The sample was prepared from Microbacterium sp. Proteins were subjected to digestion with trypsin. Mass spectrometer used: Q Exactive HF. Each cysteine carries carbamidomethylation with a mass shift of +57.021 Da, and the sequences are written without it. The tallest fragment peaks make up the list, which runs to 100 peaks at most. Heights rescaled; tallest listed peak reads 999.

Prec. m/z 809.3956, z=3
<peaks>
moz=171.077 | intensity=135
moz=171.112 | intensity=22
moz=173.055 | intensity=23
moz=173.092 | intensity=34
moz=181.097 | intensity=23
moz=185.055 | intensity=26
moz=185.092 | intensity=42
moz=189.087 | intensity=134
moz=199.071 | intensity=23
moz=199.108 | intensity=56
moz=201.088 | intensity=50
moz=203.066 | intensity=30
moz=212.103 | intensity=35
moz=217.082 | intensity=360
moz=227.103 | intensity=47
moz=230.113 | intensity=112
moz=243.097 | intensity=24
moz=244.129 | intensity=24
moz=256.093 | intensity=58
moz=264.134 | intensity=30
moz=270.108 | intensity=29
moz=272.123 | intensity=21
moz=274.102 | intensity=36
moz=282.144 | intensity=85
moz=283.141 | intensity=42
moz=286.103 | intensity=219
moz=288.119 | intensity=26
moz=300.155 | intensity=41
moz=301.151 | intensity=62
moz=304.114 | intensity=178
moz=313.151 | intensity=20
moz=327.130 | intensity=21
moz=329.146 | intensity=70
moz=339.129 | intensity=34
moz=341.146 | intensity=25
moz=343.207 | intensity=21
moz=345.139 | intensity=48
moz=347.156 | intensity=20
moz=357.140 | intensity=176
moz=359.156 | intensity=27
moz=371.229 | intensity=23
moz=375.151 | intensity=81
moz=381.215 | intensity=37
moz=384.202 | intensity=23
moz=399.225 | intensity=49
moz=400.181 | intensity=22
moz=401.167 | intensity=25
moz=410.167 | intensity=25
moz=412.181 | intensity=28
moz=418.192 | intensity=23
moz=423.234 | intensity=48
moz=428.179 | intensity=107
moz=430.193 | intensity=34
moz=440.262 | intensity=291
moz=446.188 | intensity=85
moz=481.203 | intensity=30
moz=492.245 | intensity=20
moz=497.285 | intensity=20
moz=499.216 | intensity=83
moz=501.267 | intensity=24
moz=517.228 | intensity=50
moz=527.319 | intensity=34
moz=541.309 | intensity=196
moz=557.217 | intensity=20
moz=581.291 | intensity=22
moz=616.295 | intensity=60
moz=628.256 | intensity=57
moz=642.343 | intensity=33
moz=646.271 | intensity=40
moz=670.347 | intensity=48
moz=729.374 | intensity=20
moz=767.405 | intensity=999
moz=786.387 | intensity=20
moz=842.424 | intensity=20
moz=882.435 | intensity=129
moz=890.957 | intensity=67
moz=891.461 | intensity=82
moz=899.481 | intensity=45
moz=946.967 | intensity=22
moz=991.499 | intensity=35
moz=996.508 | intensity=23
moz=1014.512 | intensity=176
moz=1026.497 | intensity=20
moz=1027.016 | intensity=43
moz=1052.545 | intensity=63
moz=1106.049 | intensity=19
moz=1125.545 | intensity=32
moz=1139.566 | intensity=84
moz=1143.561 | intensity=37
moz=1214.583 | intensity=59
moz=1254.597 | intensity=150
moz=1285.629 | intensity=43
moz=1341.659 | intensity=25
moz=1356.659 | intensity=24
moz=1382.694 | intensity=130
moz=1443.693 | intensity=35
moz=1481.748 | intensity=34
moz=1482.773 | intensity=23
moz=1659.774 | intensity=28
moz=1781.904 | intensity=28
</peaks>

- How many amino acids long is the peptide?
  24 residues.

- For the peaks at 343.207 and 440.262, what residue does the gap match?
  Observed 97.055, residue mass 97.053, matched to proline (P).

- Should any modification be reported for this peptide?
  None.

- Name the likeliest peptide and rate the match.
  1. TDSAAAEPTTVKDSGIDPETPPRA (confidence 0.99)

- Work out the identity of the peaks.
  343.21 (y_3), 440.26 (y_4), 541.31 (y_5), 670.35 (y_6), 767.41 (y_7), 384.20 (y_7(2+)), 882.44 (y_8), 1052.55 (y_10), 1139.57 (y_11), 1254.60 (y_12), 1382.69 (y_13), 1481.75 (y_14), 842.42 (y_16(2+)), 890.96 (y_17(2+)), 217.08 (b_2), 304.11 (b_3), 375.15 (b_4), 446.19 (b_5), 517.23 (b_6), 646.27 (b_7), 1659.77 (b_17), 423.23 (y_4-NH3), 946.97 (y_18-NH3(2+)), 199.07 (b_2-H2O), 286.10 (b_3-H2O), 357.14 (b_4-H2O), 428.18 (b_5-H2O), 499.22 (b_6-H2O), 628.26 (b_7-H2O), 189.09 (a_2), 347.16 (a_4), 418.19 (a_5), 171.11 (internal GI), 173.09 (internal AE-CO), 181.10 (internal PT-H2O), 185.06 (internal DS-H2O), 199.11 (internal PT), 201.09 (internal AE), 203.07 (internal DS), 212.10 (internal SAA-H2O), 227.10 (internal EP), 230.11 (internal SAA), 244.13 (internal KD), 256.09 (internal DSA-H2O), 272.12 (internal AAE), 274.10 (internal DSA), 282.14 (internal PTT-H2O), 300.16 (internal PTT), 301.15 (internal SAAA), 345.14 (internal DSAA), 399.23 (internal PTTV), 527.32 (internal PTTVK), 642.34 (internal PTTVKD), 891.46 (y_17(2+) iso1)

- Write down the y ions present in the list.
  y3, y4, y5, y6, y7, y8, y10, y11, y12, y13, y14, y16 and y17.

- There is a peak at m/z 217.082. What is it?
  The peak at m/z 217.082 is assigned to b_2, which represents the first 2 residues (TD), charge 1+.

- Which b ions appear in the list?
  b2, b3, b4, b5, b6, b7 and b17.

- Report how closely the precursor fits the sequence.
  The calculated m/z is 809.3942, so the error is +1.7 ppm.